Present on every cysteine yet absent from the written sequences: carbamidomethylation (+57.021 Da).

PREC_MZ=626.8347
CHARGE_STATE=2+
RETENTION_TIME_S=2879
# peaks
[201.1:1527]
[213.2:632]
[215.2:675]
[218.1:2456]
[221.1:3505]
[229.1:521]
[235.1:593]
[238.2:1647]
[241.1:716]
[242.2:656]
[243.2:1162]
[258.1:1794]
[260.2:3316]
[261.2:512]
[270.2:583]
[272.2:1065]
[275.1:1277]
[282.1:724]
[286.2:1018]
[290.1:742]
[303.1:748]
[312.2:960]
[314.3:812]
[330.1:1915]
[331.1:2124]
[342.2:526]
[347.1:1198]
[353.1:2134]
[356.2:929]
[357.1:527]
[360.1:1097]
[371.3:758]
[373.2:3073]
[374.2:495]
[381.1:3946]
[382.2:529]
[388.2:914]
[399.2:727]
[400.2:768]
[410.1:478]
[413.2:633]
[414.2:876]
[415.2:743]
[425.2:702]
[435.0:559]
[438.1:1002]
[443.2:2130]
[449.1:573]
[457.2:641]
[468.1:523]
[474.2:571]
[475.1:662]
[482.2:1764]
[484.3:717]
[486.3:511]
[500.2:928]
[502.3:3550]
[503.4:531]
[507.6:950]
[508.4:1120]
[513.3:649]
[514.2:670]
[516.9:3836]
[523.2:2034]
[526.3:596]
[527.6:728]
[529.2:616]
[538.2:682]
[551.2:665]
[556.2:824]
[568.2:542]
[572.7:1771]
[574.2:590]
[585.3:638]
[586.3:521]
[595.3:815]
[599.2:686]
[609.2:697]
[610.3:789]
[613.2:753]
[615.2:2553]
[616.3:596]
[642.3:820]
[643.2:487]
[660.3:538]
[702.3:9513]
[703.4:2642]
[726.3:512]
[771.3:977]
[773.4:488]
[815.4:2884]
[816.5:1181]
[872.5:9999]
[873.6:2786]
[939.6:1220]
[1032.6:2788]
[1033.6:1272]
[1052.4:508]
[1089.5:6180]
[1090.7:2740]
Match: YGCGLSIELLK
Estimated confidence: very strong
PTMs: only the fixed ones | Chemical formula: C56H93N13O17S | Calculated monoisotopic mass: 1251.6533 Da | Matched intensity: 55% | Protein: Putative aminopeptidase YtoP (ytoP, O34924) | Location: 183-193 | Observed mass: 1251.655 Da
Assigned peaks:
b2	221.1
y2-NH3	243.2
y2	260.2
a3	353.1
y3	373.2
y3 13C	374.2
b3	381.1
b3 13C	382.2
a4	410.1
b4	438.1
y4-H2O	484.3
y4	502.3
y4 13C	503.4
y9²⁺	516.9
a5	523.2
b5	551.2
a6	610.3
y5	615.2
y5 13C	616.3
y6	702.3
y6 13C	703.4
y7	815.4
y7 13C	816.5
y8	872.5
y8 13C	873.6
y9	1032.6
y9 13C	1033.6
y10	1089.5
y10 13C	1090.7

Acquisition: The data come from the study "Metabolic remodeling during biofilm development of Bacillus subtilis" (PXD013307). The material is from Bacillus subtilis subsp. subtilis NCIB 3610 = ATCC 6051 = DSM 10. Time-resolved study of metabolic remodeling during pellicle biofilm development in Bacillus subtilis, combining metabolomics, transcriptomics and proteomics. Biofilm cells were sampled at time points from 8 to 32 hours of growth; these runs are proteomic analyses of late biofilm time points. The digest was prepared with trypsin. Dissociation method: HCD. Fragment m/z values are accurate only to about 0.5.